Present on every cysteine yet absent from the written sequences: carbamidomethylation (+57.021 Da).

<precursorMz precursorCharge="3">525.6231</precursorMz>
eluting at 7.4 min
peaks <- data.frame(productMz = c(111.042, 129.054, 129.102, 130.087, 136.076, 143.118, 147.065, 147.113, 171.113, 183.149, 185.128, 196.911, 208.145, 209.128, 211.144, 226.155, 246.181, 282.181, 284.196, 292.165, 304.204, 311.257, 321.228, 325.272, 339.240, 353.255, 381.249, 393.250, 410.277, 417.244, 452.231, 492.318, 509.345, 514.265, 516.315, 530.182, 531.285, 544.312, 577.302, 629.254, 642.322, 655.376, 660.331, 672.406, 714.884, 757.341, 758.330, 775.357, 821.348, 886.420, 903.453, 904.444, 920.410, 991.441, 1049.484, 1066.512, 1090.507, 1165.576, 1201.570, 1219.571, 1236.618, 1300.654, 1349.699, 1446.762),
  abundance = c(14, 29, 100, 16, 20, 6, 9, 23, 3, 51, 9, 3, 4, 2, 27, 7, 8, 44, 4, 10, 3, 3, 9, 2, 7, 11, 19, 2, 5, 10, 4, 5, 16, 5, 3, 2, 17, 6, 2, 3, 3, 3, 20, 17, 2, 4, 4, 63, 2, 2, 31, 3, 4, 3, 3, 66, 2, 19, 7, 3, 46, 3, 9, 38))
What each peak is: 147.113 = y1, 246.181 = y2, 417.244 = y4, 209.128 = y4++, 531.285 = y5, 660.331 = y6, 775.357 = y7, 903.453 = y8, 452.231 = y8++, 1066.512 = y9, 1165.576 = y10, 1236.618 = y11, 1349.699 = y12, 1446.762 = y13, 226.155 = b2, 339.240 = b3, 410.277 = b4, 509.345 = b5, 672.406 = b6, 714.884 = b13++, 129.102 = y1-H2O, 130.087 = y1-NH3, 514.265 = y5-NH3, 642.322 = y6-H2O, 757.341 = y7-H2O, 758.330 = y7-NH3, 886.420 = y8-NH3, 1049.484 = y9-NH3, 208.145 = b2-H2O, 321.228 = b3-H2O, 393.250 = b4-NH3, 492.318 = b5-NH3, 655.376 = b6-NH3, 143.118 = int AV-CO, 171.113 = int AV, 183.149 = int PI-CO, 185.128 = int IA, 211.144 = int PI, 282.181 = int PIA, 284.196 = int IAV, 292.165 = int YK, 381.249 = int PIAV, 544.312 = int PIAVY, 136.076 = Y immonium
Best hit: KPIAVYKDENGNVK - 0.99
Calculated mass: 1573.8464 Da
Precursor mass error: +0.7 ppm
Cleavages seen: 12 of 13
Measured neutral mass: 1573.847 Da

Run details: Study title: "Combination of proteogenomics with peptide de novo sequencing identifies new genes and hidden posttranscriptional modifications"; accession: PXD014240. Organism: Sordaria macrospora. Sample details: strain: R19027 (wild type); genotype: wild type; genome: PRJNA391581; material: mycelium; time: 7 days; medium: BMM liquid medium; method: trypsin digestion, pH 8. For digestion, trypsin was used.